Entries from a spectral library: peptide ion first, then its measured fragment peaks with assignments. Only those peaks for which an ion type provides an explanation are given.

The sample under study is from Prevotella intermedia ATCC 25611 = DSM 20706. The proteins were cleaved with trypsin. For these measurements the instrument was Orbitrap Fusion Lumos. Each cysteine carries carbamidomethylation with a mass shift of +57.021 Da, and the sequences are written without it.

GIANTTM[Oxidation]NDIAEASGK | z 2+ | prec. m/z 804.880
129.102: 100 y1-18
130.086: 15 y1-17
143.118: 51 a2
147.113: 27 y1
171.113: 54 b2
186.087: 21 int. AN
186.124: 10 y2-18
204.134: 33 y2
216.098: 11 int. NT
242.150: 17 b3
287.135: 9 int. ANT
291.167: 46 y3
362.204: 52 y4
491.247: 26 y5
526.240: 8 y10(2+)
562.284: 58 y6
675.368: 25 y7
790.396: 13 y8
904.438: 37 y9
987.472: 11 y10-64
1051.472: 24 y10
1088.520: 26 y11-64
1152.523: 34 y11
1189.573: 12 y12-64
1253.561: 14 y12
1303.610: 9 y13-64
1367.605: 9 y13
Confidence in the match: secure

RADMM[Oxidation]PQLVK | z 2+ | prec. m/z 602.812
86.096: 21 imm L/I
129.102: 64 y1-18
130.086: 20 y1-17
147.112: 43 y1
246.181: 28 y2
311.127: 8 b5(2+)
343.172: 15 b3
359.265: 9 y3
423.683: 12 b7(2+)
474.212: 9 b4
480.224: 8 b8(2+)
557.249: 14 b5-64
570.813: 100 p-64(2+)
584.376: 8 y5
621.248: 60 b5
782.360: 25 b7-64
846.359: 25 b7
895.445: 23 b8-64
959.443: 20 b8
994.513: 14 b9-64
1058.511: 9 b9
Confidence in the match: probable

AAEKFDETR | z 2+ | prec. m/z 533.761
84.081: 9 imm K-17
102.055: 13 imm E
115.087: 24 a2
143.082: 34 b2
175.120: 10 y1
240.136: 31 int. EK-18
258.147: 5 int. EK
272.126: 6 b3
276.169: 38 y2
389.694: 6 y6-17(2+)
398.207: 23 y6(2+)
405.213: 22 y3
453.723: 21 y7-18(2+)
462.728: 11 y7(2+)
498.248: 20 y8(2+)
520.241: 32 y4
524.762: 6 p-18(2+)
547.292: 6 b5
667.311: 100 y5
795.406: 38 y6
906.439: 4 y7-18
924.450: 21 y7
Confidence in the match: secure